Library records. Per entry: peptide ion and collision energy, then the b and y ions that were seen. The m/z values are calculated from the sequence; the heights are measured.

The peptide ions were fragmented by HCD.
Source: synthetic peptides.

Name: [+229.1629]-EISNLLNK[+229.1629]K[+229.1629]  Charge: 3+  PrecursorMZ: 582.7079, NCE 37
359.213(0.97) (b_1)
367.270(0.16) (y_2^2)
376.276(0.56) (y_1)
424.292(0.29) (y_3^2)
472.297(0.45) (b_2)
480.834(0.29) (y_4^2)
537.376(0.17) (y_5^2)
559.329(0.22) (b_3)
594.397(0.18) (y_6^2)
637.913(0.64) (y_7^2)
673.372(0.53) (b_4)
685.924(0.28) (b_8^2)
694.456(0.69) (y_8^2)
733.534(0.11) (y_2)
786.456(1.00) (b_5)
847.577(0.32) (y_3)
899.540(0.20) (b_6)
960.661(0.16) (y_4)
1013.583(0.11) (b_7)
1073.745(0.06) (y_5)
1274.820(0.03) (y_7)

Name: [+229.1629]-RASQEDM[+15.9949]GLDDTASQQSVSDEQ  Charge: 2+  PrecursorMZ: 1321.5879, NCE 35
147.076(0.26) (y_1)
276.119(0.12) (y_2)
386.271(0.15) (b_1)
391.146(0.06) (y_3)
457.308(0.06) (b_2)
478.178(0.16) (y_4)
544.340(0.09) (b_3)
577.246(0.07) (y_5)
664.278(0.10) (y_6)
672.399(0.10) (b_4)
732.335(0.17) (b_11^2)
782.859(0.03) (b_12^2)
792.337(0.07) (y_7)
801.442(0.21) (b_5)
861.894(0.08) (b_14^2)
916.469(1.00) (b_6)
920.396(0.04) (y_8)
925.923(0.06) (b_15^2)
989.952(0.07) (b_16^2)
1033.468(0.09) (b_17^2)
1063.504(0.04) (b_7)
1233.609(0.05) (b_9)
1348.636(0.12) (b_10)
1463.663(0.10) (b_11)

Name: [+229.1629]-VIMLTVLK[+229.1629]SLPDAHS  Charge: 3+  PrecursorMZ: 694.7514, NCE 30
243.109(0.40) (y_2)
314.146(0.42) (y_3)
329.239(0.11) (b_1)
429.173(0.01) (y_4)
442.323(0.07) (b_2)
526.226(0.48) (y_5)
542.303(0.02) (y_8^2)
573.363(0.06) (b_3)
598.845(0.04) (y_9^2)
639.310(0.03) (y_6)
678.956(0.39) (b_8^2)
686.447(0.07) (b_4)
698.904(0.03) (y_11^2)
722.472(0.37) (b_9^2)
726.342(0.07) (y_7)
779.014(1.00) (b_10^2)
787.495(0.07) (b_5)
877.508(0.04) (y_14^2)
885.054(0.75) (b_12^2)
886.563(0.05) (b_6)
920.573(0.68) (b_13^2)
999.647(0.02) (b_7)
1083.600(0.03) (y_8)

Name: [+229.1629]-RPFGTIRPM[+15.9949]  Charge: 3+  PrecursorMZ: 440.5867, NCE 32
166.053(0.41) (y_1)
193.639(0.41) (b_1^2)
263.106(1.00) (y_2)
386.271(0.15) (b_1)
394.734(0.89) (b_5^2)
451.276(1.00) (b_6^2)
529.327(0.26) (b_7^2)
532.291(0.41) (y_4)
577.853(0.26) (b_8^2)
633.339(0.37) (y_5)
690.360(0.78) (y_6)
788.462(0.19) (b_5)
837.429(0.15) (y_7)
901.546(0.19) (b_6)
934.482(0.26) (y_8)

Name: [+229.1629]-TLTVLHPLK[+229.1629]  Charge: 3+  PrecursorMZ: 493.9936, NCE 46
293.710(0.02) (y_3^2)
331.218(0.24) (b_1)
376.276(0.61) (y_1)
444.302(0.35) (b_2)
489.360(0.41) (y_2)
545.350(1.00) (b_3)
586.413(0.42) (y_3)
644.418(0.42) (b_4)
757.502(0.10) (b_5)

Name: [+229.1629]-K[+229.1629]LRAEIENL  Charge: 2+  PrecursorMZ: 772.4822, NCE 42
132.102(0.08) (y_1)
246.145(0.16) (y_2)
375.187(0.03) (y_3)
464.329(0.07) (b_4^2)
528.850(1.00) (b_5^2)
585.392(0.20) (b_6^2)
587.428(0.23) (b_1)
649.913(0.72) (b_7^2)
700.512(0.11) (b_2)
706.935(0.44) (b_8^2)
844.452(0.08) (y_7)
957.536(0.15) (y_8)
1056.693(0.11) (b_5)
1298.820(0.05) (b_7)

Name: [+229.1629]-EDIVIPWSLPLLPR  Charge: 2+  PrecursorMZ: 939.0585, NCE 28
474.240(0.60) (b_2)
587.324(0.20) (b_3)
686.392(0.40) (b_4)
799.476(1.00) (b_5)
1078.641(0.80) (y_9)
1191.725(0.20) (y_10)
1403.877(0.20) (y_12)

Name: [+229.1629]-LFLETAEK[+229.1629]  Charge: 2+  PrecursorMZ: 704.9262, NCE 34
343.254(1.00) (b_1)
376.276(0.57) (y_1)
490.323(0.64) (b_2)
505.318(0.25) (y_2)
576.355(0.27) (y_3)
603.407(0.39) (b_3)
677.403(0.59) (y_4)
732.449(0.47) (b_4)
806.446(0.42) (y_5)
833.497(0.19) (b_5)
904.534(0.15) (b_6)
919.530(0.33) (y_6)
1033.577(0.16) (b_7)
1066.598(0.52) (y_7)

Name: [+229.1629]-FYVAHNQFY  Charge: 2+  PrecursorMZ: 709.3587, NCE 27
182.081(0.05) (y_1)
329.150(0.03) (y_2)
377.239(0.04) (b_1)
390.177(0.06) (y_6^2)
424.237(0.19) (b_5^2)
457.208(0.02) (y_3)
481.258(0.52) (b_6^2)
540.302(0.08) (b_2)
545.288(1.00) (b_7^2)
571.251(0.02) (y_4)
618.822(0.37) (b_8^2)
639.370(0.18) (b_3)
708.310(0.05) (y_5)
710.407(0.76) (b_4)
779.347(0.04) (y_6)
847.466(0.25) (b_5)
961.509(0.12) (b_6)
1089.568(0.02) (b_7)

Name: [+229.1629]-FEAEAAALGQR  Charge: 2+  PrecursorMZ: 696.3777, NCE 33
175.119(0.72) (y_1)
360.199(0.16) (y_3)
377.239(0.54) (b_1)
473.283(0.11) (y_4)
506.281(0.80) (b_2)
544.320(0.14) (y_5)
577.318(0.24) (b_3)
615.357(0.14) (y_6)
686.394(0.61) (y_7)
706.361(0.63) (b_4)
777.398(0.51) (b_5)
815.437(0.25) (y_8)
848.435(0.70) (b_6)
886.474(0.53) (y_9)
919.472(1.00) (b_7)
1015.517(0.53) (y_10)
1032.556(0.30) (b_8)
1089.578(0.15) (b_9)
1217.636(0.23) (b_10)